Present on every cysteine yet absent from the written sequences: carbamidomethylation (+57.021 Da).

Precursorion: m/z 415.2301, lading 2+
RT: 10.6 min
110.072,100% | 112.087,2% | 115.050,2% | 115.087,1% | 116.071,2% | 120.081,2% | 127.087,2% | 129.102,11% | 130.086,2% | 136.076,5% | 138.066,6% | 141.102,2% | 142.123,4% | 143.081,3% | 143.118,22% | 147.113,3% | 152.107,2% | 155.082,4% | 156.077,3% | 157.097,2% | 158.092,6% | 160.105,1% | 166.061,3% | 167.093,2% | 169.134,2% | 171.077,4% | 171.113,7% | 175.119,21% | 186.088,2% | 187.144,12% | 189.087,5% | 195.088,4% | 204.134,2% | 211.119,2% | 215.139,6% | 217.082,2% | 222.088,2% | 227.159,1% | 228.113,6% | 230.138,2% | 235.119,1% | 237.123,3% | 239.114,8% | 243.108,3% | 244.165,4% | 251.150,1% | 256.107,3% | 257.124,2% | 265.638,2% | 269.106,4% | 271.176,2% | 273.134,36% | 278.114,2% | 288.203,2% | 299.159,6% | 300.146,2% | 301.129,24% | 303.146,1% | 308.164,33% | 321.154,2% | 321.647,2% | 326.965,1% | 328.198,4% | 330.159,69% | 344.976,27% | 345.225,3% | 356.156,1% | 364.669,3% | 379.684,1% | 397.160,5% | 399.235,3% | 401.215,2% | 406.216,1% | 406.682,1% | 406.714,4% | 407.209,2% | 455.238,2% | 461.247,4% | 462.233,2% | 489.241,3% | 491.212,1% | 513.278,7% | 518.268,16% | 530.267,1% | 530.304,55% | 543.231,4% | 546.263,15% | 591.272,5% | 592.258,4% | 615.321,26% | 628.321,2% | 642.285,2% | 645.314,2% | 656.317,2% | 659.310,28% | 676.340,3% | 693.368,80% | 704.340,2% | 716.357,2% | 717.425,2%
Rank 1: LTPGTNAR [firm]
Mods: none | Calculated mass: 828.4454 Da | Backbone bonds with an ion: 4 of 7 | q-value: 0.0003 | Protein match: Atp-dependent transporter (A0A0F7SLY6) | Location: 66-73 | Neutral mass: 828.446 Da
Marked peaks: imm(R-NH3) at 112.087; y1-NH3 at 158.092; y1 at 175.119; a2 at 187.144; b2 at 215.139; y6-H2O^2 at 299.159; y6^2 at 308.164; precursor-NH3^2 at 406.714; y4 at 461.247; y5 at 518.268; y6 at 615.321
Further peaks fit a co-eluting peptide: HYNAGIR, charge 2, m/z 415.72; its peaks: y2 at 288.203; b2 at 301.129; y3 at 345.225; y5 at 530.304; b5 at 543.231; b6 at 656.317; y6 at 693.368

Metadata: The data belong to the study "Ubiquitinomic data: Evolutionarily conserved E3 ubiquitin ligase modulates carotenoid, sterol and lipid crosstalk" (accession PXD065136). This sample is of Phaffia rhodozyma origin. The study asks how the E3 ubiquitin ligase PTR1 regulates carotenoid, sterol and lipid metabolism in the astaxanthin-producing yeast Xanthophyllomyces dendrorhous. Ubiquitinated peptides from wild-type strain CBS 6938 cells were compared with those from a PTR1-disrupted mutant. Recorded for this sample: strain: CBS 6938; material: cells; time: 12 h culture; extract: K-ε-GG ubiquitin remnant peptide enrichment. Digested with trypsin. Acquisition: HCD on Q Exactive HF-X.